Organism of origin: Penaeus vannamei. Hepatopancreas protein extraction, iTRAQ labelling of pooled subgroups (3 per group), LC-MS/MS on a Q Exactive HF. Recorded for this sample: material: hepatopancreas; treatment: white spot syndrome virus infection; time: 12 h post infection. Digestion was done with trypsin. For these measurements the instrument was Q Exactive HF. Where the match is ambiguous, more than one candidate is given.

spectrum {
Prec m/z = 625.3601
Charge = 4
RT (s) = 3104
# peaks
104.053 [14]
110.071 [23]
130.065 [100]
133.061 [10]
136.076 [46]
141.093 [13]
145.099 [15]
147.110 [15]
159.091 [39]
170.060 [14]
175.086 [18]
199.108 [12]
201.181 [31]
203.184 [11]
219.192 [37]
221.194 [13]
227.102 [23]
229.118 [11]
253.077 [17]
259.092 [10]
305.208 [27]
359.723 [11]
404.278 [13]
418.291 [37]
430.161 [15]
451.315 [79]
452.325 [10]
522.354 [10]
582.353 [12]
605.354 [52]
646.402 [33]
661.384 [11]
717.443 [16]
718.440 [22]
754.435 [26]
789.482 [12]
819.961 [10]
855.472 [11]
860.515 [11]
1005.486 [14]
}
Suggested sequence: [+304.2054]-SGVGIAAMSVMRPELIMK[+304.2054] [probable, 90%]
Precursor error: +2.8 ppm
Explained intensity: 29%
Bond coverage: 8 of 17
Observed mass: 2497.411 Da
Peak assignments: M immonium (104.053), y1 (451.315), y2 (582.353), b4 (605.354), y8^2 (661.384), b5 (718.440), y10^2 (754.435), b6 (789.482), y11^2 (819.961), y12^2 (855.472), b7 (860.515)